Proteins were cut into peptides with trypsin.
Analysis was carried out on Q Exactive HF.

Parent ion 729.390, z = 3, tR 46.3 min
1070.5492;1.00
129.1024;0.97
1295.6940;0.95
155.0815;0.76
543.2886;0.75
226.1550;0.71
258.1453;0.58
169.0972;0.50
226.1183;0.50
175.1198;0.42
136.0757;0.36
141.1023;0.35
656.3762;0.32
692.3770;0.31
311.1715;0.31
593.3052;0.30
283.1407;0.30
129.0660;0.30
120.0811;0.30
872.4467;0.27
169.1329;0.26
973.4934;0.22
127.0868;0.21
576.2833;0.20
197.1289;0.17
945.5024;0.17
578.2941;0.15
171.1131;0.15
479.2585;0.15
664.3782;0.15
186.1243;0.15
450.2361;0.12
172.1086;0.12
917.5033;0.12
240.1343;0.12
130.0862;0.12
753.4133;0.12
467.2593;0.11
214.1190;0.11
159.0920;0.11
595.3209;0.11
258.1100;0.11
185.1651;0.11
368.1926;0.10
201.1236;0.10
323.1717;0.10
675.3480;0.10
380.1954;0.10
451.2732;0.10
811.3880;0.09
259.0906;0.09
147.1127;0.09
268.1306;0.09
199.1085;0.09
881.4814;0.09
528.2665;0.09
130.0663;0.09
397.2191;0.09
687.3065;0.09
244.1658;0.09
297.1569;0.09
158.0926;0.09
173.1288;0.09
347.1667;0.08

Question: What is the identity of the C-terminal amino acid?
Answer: Arginine, R.

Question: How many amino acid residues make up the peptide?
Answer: 23 residues.

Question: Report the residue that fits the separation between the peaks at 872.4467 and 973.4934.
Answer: Measured gap 101.0467 versus residue mass 101.0477: a match to threonine (T).

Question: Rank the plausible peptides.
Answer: AGAPGAGPVNVPKPTSELPVGDR
Match confidence: 99%

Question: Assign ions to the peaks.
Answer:
b2 129.07
y1-NH3 158.09
a3 172.11
y1 175.12
int(GAP) 226.12
int(GAPG) 283.14
b4 297.16
int(PVN) 311.17
y3 347.17
int(GPVN) 368.19
int(PGAGP) 380.20
int(PGAGPV) 479.26
int(PTSEL) 528.27
y5 543.29
y6 656.38
b16-H2O 2+ 692.38
y8 872.45
y17 2+ 881.48
y19 2+ 945.50
y9 973.49
y10 1070.55
y12 1295.69